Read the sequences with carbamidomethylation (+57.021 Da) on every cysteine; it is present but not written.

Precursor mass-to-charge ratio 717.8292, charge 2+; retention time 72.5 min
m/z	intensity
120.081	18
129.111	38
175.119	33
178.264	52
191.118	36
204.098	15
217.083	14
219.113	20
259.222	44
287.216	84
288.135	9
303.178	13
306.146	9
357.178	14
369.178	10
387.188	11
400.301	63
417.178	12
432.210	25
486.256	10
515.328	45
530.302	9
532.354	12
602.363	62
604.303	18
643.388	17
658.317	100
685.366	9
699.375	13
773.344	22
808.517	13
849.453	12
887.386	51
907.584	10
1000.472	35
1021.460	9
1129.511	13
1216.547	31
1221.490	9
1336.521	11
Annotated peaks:
175.119: y1 +R
303.178: y2 +Q
658.317: y5 +PEE
773.344: y6 +D
887.386: y7 +N
1000.472: y8 +L
1129.511: y9 +E
1216.547: y10 +S
219.113: b2 +AF
306.146: b3 +S
288.135: b3-H2O
417.178: b4-H2O
191.118: a2
357.178: int ELN
120.081: immonium F
Sequence: AFSELNDPEEQR (0.99)
Modified residues: none
Elemental formula: C60H91N17O24
Mass error: +1.1 ppm
Bonds covered: 8 of 11
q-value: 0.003
Precursor neutral mass: 1433.644 Da
Termini: one end was not made by the enzyme
Residues whose order the peaks leave open: A1-F2, P8-E10

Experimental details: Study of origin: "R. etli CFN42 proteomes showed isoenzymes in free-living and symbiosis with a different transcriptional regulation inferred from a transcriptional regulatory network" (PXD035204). The sample under study is from Rhizobium etli CFN 42. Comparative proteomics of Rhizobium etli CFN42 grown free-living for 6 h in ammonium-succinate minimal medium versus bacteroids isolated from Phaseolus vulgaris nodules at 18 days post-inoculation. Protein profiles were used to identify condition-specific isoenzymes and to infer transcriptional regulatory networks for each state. Proteins were cut into peptides with trypsin. Instrument and fragmentation method: LTQ, HCD.